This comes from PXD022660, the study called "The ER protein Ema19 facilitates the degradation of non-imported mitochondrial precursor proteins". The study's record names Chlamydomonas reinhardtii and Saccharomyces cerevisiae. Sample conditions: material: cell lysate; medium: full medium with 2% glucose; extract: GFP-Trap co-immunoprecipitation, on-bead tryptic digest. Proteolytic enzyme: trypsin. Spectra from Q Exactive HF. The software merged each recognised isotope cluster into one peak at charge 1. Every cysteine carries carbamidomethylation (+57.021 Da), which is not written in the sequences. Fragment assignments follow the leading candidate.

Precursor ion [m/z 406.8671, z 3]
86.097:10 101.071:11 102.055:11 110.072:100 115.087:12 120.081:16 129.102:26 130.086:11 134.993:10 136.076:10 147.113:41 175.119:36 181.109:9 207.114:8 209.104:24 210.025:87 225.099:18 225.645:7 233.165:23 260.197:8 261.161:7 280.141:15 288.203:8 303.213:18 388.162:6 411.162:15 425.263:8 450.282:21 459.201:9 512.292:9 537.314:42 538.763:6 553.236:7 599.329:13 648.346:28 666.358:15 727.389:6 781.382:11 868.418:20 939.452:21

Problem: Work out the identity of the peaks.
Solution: 175.119: y1; 303.213: y2; 450.282: y3; 225.645: y3++; 537.314: y4; 666.358: y5; 781.382: y6; 868.418: y7; 939.452: y8; 538.763: y9++; 280.141: b3; 553.236: b6; 648.346: y5-H2O; 115.087: a2; 181.109: AH-CO internal; 209.104: AH internal; 411.162: HASD internal; 102.055: imm(E); 110.072: imm(H); 120.081: imm(F)

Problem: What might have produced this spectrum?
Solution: AAHASDESFKR (0.99)

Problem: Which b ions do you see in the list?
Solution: b3 and b6.